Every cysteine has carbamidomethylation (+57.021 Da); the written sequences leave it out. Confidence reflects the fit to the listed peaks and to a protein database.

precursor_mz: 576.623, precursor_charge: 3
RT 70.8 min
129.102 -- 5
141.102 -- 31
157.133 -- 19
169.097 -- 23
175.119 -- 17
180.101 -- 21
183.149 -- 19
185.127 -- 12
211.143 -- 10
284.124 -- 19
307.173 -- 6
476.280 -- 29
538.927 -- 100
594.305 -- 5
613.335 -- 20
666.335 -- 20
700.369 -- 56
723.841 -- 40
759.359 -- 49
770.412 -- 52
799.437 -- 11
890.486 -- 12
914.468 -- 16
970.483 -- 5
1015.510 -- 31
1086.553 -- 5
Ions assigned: 141.10: int. PA-CO; 169.10: int. PA; 175.12: y(1); 183.15: a(2); 211.14: b(2); 284.12: int. PAD; 307.17: y(5)²⁺; 476.28: y(4); 538.93: y(16)³⁺; 594.31: y(11)²⁺; 613.34: y(5); 700.37: y(6); 723.84: y(14)²⁺; 759.36: y(15)²⁺; 799.44: y(7); 914.47: y(8); 1015.51: y(9); 1086.55: y(10)
Candidates, best first:
  LPADGSTATDVSHSTIR (99%)
Elemental formula: C71H118N22O28 | Theoretical neutral mass: 1726.8486 Da | Share of listed intensity explained: 77% | Cleavages seen: 12 of 16 | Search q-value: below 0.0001 | Species: Pseudomonas putida

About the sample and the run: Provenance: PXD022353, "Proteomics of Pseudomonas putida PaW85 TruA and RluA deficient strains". The sample originates from Pseudomonas putida KT2440. The sample: strain: PaW85 (KT2440 isogenic); material: whole cells; genotype: rluA deletion; medium: M9 glucose + casamino acids; time: mid-log phase. The peptides come from proteins digested with trypsin. Acquisition was done on LTQ Orbitrap XL.